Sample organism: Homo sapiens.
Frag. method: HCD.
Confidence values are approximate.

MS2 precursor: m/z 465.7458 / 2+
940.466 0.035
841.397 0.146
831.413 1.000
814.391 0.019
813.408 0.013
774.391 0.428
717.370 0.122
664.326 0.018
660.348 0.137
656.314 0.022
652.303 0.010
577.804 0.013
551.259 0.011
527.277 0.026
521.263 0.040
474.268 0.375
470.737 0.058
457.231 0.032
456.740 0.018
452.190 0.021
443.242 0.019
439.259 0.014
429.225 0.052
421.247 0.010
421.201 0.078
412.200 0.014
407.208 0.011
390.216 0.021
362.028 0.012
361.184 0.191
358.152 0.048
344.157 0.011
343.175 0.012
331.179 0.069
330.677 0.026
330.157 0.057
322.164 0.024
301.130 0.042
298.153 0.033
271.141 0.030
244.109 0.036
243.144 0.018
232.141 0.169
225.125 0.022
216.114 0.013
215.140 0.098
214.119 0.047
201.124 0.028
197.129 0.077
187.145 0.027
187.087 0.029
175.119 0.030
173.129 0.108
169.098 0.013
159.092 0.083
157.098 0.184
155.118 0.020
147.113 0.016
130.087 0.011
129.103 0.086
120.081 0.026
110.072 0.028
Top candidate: VGGGWLEGR
Estimated probability: 99%
PTMs: none | Formula: C41H63N13O12 | Calculated monoisotopic mass: 929.4719 Da | Precursor error: +5.5 ppm | Bond coverage: 8 of 8 | Species: Homo sapiens | Residues whose order the peaks leave open: none
Peak annotations: 175.119 y1 | 232.141 y2 | 361.184 y3 | 474.268 y4 | 660.348 y5 | 330.677 y5++ | 717.370 y6 | 774.391 y7 | 831.413 y8 | 157.098 b2 | 214.119 b3 | 271.141 b4 | 343.175 y3-H2O | 344.157 y3-NH3 | 322.164 y5-NH3++ | 813.408 y8-H2O | 814.391 y8-NH3 | 407.208 y8-H2O++ | 129.103 a2 | 243.144 a4 | 456.740 p-H2O++ | 457.231 p-NH3++ | 216.114 GW-CO internal | 244.109 GW internal | 301.130 GGW internal | 358.152 GGGW internal | 159.092 imm. W